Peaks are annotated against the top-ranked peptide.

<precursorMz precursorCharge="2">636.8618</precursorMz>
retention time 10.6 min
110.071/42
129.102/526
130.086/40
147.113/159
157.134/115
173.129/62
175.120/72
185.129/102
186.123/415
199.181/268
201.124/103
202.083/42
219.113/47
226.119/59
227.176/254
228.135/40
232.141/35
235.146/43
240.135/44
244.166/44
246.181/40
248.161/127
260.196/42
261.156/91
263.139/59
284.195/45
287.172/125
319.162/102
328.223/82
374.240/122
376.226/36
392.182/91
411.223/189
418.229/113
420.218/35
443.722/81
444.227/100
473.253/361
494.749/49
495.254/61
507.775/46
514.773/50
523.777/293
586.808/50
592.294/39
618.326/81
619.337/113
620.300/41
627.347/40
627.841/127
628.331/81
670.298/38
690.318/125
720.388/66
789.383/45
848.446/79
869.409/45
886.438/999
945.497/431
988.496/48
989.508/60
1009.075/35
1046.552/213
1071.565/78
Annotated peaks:
* 147.113 = y1
* 619.337 = y6
* 720.388 = y7
* 848.446 = y8
* 945.497 = y9
* 473.253 = y9++
* 1046.552 = y10
* 523.777 = y10++
* 227.176 = b2
* 328.223 = b3
* 129.102 = y1-H2O
* 130.086 = y1-NH3
* 514.773 = y10-H2O++
* 199.181 = a2
Leading candidate: LITPQTSAEGKK
Posterior probability: 0.99
Modifications: none; Molecular formula: C55H97N15O19; Mass error: +0.4 ppm; Matched intensity: 38%; Cleavages seen: 6 of 11; Observed mass: 1271.709 Da

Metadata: Species listed for the study: Cellulophaga lytica and Pseudosulfitobacter pseudonitzschiae. The sample: material: cells from agar colonies; medium: RMAR agar (1.2% agar). Enzyme used for proteolysis: trypsin. Fragmentation by HCD; spectra measured on Orbitrap Exploris 480.